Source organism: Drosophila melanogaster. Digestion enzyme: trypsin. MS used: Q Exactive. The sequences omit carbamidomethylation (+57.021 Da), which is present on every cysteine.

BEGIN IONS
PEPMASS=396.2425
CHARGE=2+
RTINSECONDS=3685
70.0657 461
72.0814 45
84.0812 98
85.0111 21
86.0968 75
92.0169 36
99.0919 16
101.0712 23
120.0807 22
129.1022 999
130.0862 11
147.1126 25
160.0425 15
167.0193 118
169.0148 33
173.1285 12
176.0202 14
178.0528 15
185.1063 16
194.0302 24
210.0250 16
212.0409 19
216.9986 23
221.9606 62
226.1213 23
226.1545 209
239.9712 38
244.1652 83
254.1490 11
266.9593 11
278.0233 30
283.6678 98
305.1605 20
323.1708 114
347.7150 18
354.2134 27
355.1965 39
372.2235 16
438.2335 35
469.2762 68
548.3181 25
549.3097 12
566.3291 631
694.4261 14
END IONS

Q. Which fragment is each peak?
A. 147.1126 = y1, 244.1652 = y2, 372.2235 = y3, 469.2762 = y4, 566.3291 = y5, 283.6678 = y5²⁺, 694.4261 = y6, 347.7150 = y6²⁺, 226.1545 = b2, 548.3181 = b5, 129.1022 = y1-H2O, 130.0862 = y1-NH3, 354.2134 = y3-H2O, 355.1965 = y3-NH3, 323.1708 = internal-PPQ, 70.0657 = immonium P, 84.0812 = immonium K-NH3, 101.0712 = immonium Q

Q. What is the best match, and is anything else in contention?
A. PKPPQPK, 0.99